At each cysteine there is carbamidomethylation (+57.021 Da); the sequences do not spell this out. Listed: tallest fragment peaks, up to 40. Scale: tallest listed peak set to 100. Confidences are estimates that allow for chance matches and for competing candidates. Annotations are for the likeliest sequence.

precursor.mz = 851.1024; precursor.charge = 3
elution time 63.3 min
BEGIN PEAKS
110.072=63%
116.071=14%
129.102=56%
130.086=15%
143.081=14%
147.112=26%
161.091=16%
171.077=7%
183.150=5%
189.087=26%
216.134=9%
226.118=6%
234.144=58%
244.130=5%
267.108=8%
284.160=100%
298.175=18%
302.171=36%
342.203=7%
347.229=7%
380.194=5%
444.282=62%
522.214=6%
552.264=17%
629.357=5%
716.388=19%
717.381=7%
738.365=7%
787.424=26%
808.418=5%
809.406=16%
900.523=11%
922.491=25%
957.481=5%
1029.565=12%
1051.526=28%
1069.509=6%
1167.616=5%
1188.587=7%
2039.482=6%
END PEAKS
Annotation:
110.072	imm(H)
129.102	y1-H2O
130.086	y1-NH3
147.112	y1
161.091	a2
171.077	b2-H2O
189.087	b2
216.134	y2-H2O
226.118	int GAP
234.144	y2
244.130	int DK
284.160	b3-H2O
298.175	int PLS
302.171	b3
342.203	int LID
347.229	y3
444.282	y4
522.214	int DKYD
629.357	y7
716.388	y8
787.424	y9
808.418	y16^2
900.523	y10
1051.526	y11
1188.587	y12
Rank 1: STLIDKYDLSNLHEIASGGAPLSK + a sodium ion in place of a proton (+21.982 Da) (site open) (confidence 90%)
Neutral mass: 2550.285 Da

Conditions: The digestion used trypsin. Instrument = Q Exactive; fragmentation = HCD.